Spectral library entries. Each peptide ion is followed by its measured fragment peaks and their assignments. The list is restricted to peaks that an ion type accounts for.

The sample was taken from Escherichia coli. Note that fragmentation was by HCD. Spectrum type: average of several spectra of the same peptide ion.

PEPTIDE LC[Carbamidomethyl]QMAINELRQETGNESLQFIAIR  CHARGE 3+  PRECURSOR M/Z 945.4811
101.071;32 = imm. Q
175.119;27 = y1
246.128;21 = a2
274.122;70 = b2
289.097;27 = internal C[Carbamidomethyl]Q
359.241;23 = y3
420.137;14 = internal C[Carbamidomethyl]QM
491.173;15 = internal C[Carbamidomethyl]QMA
533.220;14 = b4
604.260;23 = b5
619.394;21 = y5
747.453;26 = y6
860.538;13 = y7
881.464;22 = y15²⁺
938.003;24 = y16²⁺
947.569;32 = y8
1002.524;18 = y17²⁺
1051.040;13 = y18-NH3²⁺
1059.551;79 = y18²⁺
1116.099;68 = y19²⁺
1151.624;99 = y20²⁺
1152.110;100 = y20²⁺ 13C
1217.137;67 = y21²⁺
1247.673;19 = y11
1272.652;31 = y22-NH3²⁺
1281.165;77 = y22²⁺
1348.725;14 = y12
Confidence in the match: near certain

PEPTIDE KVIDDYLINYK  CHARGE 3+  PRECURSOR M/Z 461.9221
129.102;37 = y1-H2O
130.087;12 = y1-NH3
136.076;100 = imm. Y
147.113;26 = y1
211.144;6 = b2-NH3
228.135;17 = internal IN
310.177;28 = y2
341.217;6 = internal LIN
341.256;5 = b3
344.147;6 = internal IDD
407.192;10 = y3-NH3
424.219;29 = y3
456.282;7 = b4
537.304;46 = y4
553.298;6 = b5-H2O
571.310;25 = b5
650.386;17 = y5
706.378;7 = a6
734.373;17 = b6
Confidence in the match: near certain

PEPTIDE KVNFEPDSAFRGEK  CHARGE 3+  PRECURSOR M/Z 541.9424
120.081;35 = imm. F
129.102;100 = y1-H2O
130.087;19 = y1-NH3
147.113;24 = y1
185.092;8 = internal PD-CO
186.124;11 = internal VN-CO
213.087;14 = internal PD
214.119;14 = internal VN
234.124;16 = internal NF-CO
262.119;18 = internal NF
391.161;14 = internal NFE
397.711;18 = y7²⁺
489.283;10 = b4
503.752;26 = y9²⁺
536.269;9 = prec-NH3³⁺
559.267;10 = b10-H2O²⁺
601.301;7 = b5-NH3
618.327;19 = b5
636.348;15 = y5
698.828;9 = y12²⁺
707.384;11 = y6
748.365;8 = y13²⁺
794.416;26 = y7
830.404;8 = b7
909.442;13 = y8
1006.495;44 = y9
Confidence in the match: near certain

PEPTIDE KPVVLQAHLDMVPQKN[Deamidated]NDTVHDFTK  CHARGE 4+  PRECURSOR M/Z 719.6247
201.123;36 = internal TV
226.119;64 = internal PQ
226.154;20 = b2
248.161;24 = y2
296.197;30 = internal PVV
354.214;45 = internal PQK
395.229;34 = y3
437.270;23 = b8²⁺
469.240;15 = internal PQKN[Deamidated]
510.257;27 = y4
551.326;48 = b10²⁺
616.846;37 = b11²⁺
647.313;41 = y5
666.379;41 = b12²⁺
736.471;29 = b7
772.870;72 = y13²⁺
847.436;34 = y7
945.437;15 = y16²⁺
962.461;16 = y8
1001.986;18 = y17²⁺
1076.499;55 = y9
1106.564;16 = b20-NH3²⁺
1191.531;100 = y10
1319.621;20 = y11
1331.750;29 = b12
1544.736;24 = y13
Confidence in the match: very likely
Also possible: KPVVLQAHLDMVPQKNN[Deamidated]DTVHDFTK, long shot